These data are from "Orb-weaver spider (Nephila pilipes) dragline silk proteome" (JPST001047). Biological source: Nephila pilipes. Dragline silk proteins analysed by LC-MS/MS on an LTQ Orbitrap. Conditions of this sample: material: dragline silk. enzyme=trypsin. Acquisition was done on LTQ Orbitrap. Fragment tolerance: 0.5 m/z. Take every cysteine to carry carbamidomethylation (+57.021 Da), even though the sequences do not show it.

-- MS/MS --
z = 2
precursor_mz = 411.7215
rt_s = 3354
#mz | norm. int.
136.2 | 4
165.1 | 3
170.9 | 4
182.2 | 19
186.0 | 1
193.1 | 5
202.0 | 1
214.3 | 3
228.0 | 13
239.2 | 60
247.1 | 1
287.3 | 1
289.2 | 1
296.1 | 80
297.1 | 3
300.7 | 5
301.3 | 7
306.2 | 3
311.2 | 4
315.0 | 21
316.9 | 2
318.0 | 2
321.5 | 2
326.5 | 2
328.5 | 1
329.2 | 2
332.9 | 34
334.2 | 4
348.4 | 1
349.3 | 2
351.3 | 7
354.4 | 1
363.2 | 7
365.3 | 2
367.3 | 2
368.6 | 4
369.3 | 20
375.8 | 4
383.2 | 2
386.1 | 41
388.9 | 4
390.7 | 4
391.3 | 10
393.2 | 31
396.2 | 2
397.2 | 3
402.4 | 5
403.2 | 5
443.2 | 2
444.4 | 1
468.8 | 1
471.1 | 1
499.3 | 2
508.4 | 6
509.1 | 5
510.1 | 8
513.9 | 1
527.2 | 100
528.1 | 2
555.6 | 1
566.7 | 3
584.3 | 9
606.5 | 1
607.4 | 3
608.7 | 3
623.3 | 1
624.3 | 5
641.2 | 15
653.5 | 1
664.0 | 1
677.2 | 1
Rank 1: LSNVLGGY - 95%
Mass error: +0.2 ppm; Matched intensity: 53%; Bonds covered: 4 of 7; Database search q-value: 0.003; Protein match: Major ampullate spidroin 3C variant 1 (MaSp3C1, A0A8X6USJ2); Taxon: Nephila pilipes; Cleavage: one end was not made by the enzyme
Ion assignments:
527.2,b5
296.1,y3
239.2,y2
315.0,b3
182.2,y1
641.2,b7
584.3,b6
510.1,b5-NH3
508.4,y5
624.3,b7-NH3
136.2,immonium Y
397.2,b4-NH3
528.1,b5 iso1